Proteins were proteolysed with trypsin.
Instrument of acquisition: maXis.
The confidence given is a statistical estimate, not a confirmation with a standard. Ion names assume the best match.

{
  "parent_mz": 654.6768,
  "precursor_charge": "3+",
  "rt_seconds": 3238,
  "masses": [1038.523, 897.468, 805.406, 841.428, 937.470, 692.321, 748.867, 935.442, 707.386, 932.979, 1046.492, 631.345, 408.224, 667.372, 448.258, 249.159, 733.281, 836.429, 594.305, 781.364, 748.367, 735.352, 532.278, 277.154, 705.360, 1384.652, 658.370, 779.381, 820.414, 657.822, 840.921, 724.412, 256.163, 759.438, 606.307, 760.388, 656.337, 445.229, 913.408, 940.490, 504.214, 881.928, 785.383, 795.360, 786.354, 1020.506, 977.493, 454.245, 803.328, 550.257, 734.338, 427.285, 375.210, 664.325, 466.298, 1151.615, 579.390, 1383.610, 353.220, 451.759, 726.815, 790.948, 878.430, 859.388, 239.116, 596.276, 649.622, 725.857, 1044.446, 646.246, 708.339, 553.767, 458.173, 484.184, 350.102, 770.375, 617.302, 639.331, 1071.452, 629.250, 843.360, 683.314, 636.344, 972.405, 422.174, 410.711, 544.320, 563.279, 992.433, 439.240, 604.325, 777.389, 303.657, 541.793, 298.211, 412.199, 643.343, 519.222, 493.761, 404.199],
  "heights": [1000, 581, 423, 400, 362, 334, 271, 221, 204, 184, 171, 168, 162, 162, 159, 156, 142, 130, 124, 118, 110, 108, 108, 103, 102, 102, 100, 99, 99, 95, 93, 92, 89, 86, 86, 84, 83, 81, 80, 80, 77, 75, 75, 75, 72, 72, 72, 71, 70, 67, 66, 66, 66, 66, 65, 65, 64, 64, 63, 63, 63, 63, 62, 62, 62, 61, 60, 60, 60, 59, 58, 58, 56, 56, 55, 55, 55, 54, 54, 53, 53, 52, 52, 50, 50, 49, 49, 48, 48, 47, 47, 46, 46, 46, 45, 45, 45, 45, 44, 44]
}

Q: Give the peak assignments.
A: {"256.163": "internal ALA", "298.211": "internal LAL", "353.220": "b4", "410.711": "y7^2", "448.258": "y4", "466.298": "b5", "563.279": "y5", "579.390": "b6", "606.307": "y10^2", "683.314": "y12-H2O^2", "692.321": "y6", "748.867": "y13^2", "805.406": "y14^2", "820.414": "y7", "840.921": "y15^2", "897.468": "y16^2", "932.979": "y17^2", "935.442": "y8"}

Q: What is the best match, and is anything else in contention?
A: PALALLGDYIDKEDSSVR
Est. probability: 0.99

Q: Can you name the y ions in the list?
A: y4, y5, y6, y7, y8, y10, y13, y14, y15, y16 and y17.

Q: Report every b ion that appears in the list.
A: b4, b5 and b6.

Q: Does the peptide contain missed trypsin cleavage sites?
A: missed=1; after K12.